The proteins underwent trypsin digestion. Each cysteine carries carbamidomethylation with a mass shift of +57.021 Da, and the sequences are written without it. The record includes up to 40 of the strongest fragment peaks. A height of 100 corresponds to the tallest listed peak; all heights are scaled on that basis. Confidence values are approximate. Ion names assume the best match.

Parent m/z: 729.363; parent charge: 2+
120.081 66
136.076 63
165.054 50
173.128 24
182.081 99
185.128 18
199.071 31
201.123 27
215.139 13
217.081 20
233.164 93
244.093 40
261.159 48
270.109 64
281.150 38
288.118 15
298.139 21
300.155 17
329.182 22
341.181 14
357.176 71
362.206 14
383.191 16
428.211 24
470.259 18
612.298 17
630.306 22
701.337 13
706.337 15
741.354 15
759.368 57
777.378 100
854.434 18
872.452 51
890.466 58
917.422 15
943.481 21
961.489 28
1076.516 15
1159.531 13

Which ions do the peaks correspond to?
mz,ion
182.081,y1
281.150,y2
261.159,b2
362.206,b3
706.337,b6
777.378,b7
890.466,b8
961.489,b9
1076.516,b10
759.368,b7-H2O
872.452,b8-H2O
943.481,b9-H2O
233.164,a2
173.128,internal TV-CO
185.128,internal AL
199.071,internal TD-H2O
201.123,internal TV
215.139,internal LT
217.081,internal TD
244.093,internal DQ
270.109,internal ADT-H2O
288.118,internal ADT
300.155,internal LAD
428.211,internal DQAL
120.081,Imm-F
136.076,Imm-Y

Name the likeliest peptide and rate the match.
FLTTDQALADTVY (firm, 99%)

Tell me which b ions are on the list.
b2, b3, b6, b7, b8, b9 and b10.

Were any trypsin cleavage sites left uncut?
None were missed.

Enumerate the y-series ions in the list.
y1 and y2.

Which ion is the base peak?
You are looking at b7 at m/z 777.378, which corresponds to the first 7 residues (FLTTDQA), charge 1+.